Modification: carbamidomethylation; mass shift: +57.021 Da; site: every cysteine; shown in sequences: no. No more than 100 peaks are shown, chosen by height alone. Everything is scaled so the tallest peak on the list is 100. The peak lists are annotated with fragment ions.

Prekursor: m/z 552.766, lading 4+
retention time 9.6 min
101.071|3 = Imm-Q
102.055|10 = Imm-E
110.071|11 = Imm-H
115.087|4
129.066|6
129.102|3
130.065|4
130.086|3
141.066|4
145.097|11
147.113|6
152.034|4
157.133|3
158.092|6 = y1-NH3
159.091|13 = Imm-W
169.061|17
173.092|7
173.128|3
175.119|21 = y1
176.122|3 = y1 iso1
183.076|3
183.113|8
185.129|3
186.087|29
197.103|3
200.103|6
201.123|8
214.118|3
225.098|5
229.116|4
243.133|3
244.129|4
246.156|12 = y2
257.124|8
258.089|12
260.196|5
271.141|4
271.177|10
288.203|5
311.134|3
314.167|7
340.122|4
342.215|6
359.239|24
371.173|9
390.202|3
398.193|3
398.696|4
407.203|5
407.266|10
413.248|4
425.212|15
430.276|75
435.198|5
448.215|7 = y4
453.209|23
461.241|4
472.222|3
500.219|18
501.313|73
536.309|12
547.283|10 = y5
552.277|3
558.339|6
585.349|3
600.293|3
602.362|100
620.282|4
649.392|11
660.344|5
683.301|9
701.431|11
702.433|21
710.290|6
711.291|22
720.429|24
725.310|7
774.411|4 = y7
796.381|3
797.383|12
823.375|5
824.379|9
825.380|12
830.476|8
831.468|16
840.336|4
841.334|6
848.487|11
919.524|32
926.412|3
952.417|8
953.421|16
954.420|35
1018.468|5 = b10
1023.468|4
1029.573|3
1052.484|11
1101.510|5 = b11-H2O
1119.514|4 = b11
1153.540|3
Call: AHGHLQSATDTWENLVSDAR - very likely
Chemical formula: C93H142N30O33 | Bonds covered: 7 of 19 | Observed mass: 2207.035 Da | Residues the ladder does not order: A1-D10, W12-E13, N14-L15, S17-D18

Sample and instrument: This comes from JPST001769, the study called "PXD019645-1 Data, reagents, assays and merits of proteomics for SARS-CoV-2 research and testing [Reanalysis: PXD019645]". enzyme=trypsin. Data acquired on Orbitrap Fusion Lumos.